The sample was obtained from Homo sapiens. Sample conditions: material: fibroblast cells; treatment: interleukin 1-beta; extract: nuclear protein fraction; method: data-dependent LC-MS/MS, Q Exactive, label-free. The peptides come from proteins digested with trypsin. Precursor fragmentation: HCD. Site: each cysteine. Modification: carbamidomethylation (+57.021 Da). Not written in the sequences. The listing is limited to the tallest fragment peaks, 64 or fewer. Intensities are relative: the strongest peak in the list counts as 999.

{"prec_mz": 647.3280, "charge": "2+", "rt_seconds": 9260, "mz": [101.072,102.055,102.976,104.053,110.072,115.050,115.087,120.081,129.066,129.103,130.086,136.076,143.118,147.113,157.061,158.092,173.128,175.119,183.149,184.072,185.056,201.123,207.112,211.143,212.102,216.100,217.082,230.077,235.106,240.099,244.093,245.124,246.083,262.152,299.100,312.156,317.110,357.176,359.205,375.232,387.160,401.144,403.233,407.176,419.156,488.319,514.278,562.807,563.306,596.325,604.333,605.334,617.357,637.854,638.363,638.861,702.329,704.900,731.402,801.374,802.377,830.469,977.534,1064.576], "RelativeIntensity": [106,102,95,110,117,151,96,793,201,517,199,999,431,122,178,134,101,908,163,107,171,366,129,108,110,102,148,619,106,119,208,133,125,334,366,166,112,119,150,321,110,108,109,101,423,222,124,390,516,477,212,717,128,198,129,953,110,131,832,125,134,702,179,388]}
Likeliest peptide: NN[+0.9840]SFVNEIISR (75%); or N[+0.9840]NSFVNEIISR (20%)
Protein: DNA mismatch repair protein Msh2 (MSH2, P43246)
Taxon: Homo sapiens
Labelled peaks for the leading candidate:
102.06,imm. E
120.08,imm. F
158.09,y1-NH3
175.12,y1
230.08,b2
245.12,y2-NH3
262.15,y2
299.10,b3-H2O
317.11,b3
357.18,int(NEI)
375.23,y3
488.32,y4
617.36,y5
731.40,y6
830.47,y7
977.53,y8
1064.58,y9